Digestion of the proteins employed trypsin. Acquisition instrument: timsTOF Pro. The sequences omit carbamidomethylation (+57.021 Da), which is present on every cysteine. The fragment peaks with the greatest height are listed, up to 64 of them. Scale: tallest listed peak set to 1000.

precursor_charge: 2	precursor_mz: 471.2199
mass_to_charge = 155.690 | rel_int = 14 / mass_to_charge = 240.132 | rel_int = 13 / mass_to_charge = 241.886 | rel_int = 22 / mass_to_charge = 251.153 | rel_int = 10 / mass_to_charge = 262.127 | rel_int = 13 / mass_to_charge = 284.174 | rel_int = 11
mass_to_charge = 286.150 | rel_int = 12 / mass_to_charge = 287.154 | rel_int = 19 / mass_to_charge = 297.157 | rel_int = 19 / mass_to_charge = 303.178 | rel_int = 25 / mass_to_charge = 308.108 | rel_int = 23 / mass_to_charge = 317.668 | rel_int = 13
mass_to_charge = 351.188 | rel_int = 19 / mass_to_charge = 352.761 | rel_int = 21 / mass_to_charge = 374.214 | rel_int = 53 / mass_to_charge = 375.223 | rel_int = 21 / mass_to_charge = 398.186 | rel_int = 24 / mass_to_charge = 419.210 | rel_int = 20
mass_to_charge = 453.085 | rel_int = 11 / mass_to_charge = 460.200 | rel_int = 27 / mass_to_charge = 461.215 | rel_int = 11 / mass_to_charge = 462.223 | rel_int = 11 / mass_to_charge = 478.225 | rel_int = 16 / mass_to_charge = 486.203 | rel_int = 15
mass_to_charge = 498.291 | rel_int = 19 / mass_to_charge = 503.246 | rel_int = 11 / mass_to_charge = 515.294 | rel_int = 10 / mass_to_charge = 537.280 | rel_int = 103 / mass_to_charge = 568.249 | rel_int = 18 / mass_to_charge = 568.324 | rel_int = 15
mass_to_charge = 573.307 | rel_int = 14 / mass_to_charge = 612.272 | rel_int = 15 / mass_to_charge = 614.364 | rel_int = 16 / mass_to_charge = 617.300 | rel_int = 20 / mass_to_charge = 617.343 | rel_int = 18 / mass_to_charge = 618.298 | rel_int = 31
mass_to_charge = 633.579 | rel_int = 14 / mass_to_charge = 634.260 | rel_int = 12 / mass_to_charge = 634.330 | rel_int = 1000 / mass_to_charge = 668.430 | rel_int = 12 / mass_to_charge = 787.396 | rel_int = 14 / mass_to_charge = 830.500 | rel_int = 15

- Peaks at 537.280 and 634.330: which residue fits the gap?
  The gap is 97.050, which matches proline (P), residue mass 97.053.

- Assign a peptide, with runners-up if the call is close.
  FCPYAQR
Match confidence: 99%

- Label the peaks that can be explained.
  303.178 (y2), 374.214 (y3), 537.280 (y4), 634.330 (y5), 317.668 (y5++), 308.108 (b2), 286.150 (y2-NH3), 617.300 (y5-NH3)

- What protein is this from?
  Uncharacterized protein (LOC101115083, A0AC11BCS5), residues 31 to 37.

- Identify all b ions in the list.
  b2.

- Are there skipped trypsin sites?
  It has none.

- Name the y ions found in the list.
  y2, y3, y4 and y5.